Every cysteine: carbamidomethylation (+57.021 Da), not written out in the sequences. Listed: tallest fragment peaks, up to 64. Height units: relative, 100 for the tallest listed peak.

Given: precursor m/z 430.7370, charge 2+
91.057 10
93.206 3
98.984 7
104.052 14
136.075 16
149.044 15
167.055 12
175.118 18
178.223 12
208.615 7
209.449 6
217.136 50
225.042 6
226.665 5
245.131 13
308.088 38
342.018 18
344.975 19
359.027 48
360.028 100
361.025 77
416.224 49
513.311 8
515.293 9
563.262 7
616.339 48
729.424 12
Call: MLTVPGSR
Reliability: very high
Monoisotopic mass: 859.4586 Da; Precursor error: +1.0 ppm; Explained intensity: 35%; Protein: Short-chain dehydrogenase/reductase SDR (MSMEI_0857, I7FX58); Residues: 137-144; Organism: Mycolicibacterium smegmatis; Neutral mass: 859.459 Da
Peak annotations:
217.136,a(2)+
416.224,y(4)+
616.339,y(6)+
175.118,y(1)+
104.052,immonium M
245.131,b(2)+
729.424,y(7)+
515.293,y(5)+
208.615,y(4)++

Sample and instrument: This sample is of Mycolicibacterium smegmatis origin. Sample conditions: material: cells; genotype: CarD-FLAG; treatment: anhydrotetracycline induction; dose: 1 ng/mL anhydrotetracycline; time: stationary phase (24 h); medium: Middlebrook 7H9 with 0.2% glycerol and 0.05% Tween 80; extract: anti-FLAG immunoprecipitation eluate. The peptides come from proteins digested with trypsin. MS/MS on Orbitrap Fusion Lumos, fragmentation by HCD.